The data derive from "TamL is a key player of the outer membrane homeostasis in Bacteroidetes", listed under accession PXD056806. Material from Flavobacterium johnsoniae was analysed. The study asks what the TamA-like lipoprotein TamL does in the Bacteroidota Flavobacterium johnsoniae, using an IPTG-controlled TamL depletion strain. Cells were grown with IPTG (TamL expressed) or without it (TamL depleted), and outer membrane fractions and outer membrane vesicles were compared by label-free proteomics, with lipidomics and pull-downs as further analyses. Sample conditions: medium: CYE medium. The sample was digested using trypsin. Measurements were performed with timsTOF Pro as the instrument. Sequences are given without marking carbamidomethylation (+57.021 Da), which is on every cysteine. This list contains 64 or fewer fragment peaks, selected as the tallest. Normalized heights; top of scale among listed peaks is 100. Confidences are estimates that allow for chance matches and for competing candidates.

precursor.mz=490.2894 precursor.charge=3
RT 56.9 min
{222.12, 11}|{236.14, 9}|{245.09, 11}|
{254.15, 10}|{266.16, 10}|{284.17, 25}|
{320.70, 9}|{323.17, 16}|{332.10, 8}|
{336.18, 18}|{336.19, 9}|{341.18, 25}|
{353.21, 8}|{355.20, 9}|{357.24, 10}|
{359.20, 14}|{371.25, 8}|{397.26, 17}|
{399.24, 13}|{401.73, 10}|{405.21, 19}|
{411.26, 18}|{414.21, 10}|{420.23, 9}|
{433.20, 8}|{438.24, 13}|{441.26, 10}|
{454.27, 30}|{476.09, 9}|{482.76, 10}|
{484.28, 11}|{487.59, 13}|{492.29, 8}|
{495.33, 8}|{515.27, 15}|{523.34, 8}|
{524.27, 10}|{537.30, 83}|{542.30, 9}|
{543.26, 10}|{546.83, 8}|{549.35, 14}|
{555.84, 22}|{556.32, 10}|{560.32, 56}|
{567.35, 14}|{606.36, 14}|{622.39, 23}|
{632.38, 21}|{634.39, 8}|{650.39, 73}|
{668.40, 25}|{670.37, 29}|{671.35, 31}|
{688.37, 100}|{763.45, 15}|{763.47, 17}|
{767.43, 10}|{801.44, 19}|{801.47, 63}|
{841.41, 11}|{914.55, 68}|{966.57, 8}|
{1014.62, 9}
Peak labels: 284.17 = y2, 397.26 = y3, 560.32 = y4, 688.37 = y5, 801.47 = y6, 914.55 = y7, 555.84 = y9^2+, 606.36 = y10^2+, 359.20 = b3, 668.40 = b6, 671.35 = y5-NH3, 336.18 = y5-NH3^2+, 341.18 = b3-H2O, 438.24 = b4-H2O, 537.30 = b5-H2O, 650.39 = b6-H2O, 763.47 = b7-H2O, 484.28 = precursor-H2O^3+, 405.21 = int. LQY, 414.21 = int. YLH
Putative IDs:
1. EKTPVLLQYLHK (99%)
Chemical formula: C69H113N17O18
Monoisotopic mass: 1467.8449 Da
Explained intensity: 57%
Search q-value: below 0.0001
Source protein: Regulator of cell morphogenesis and NO signaling (SAMN05444388_11232, A0A1M6ZMF3)
Residues: 92-103
Species: Flavobacterium johnsoniae
Neutral mass: 1467.846 Da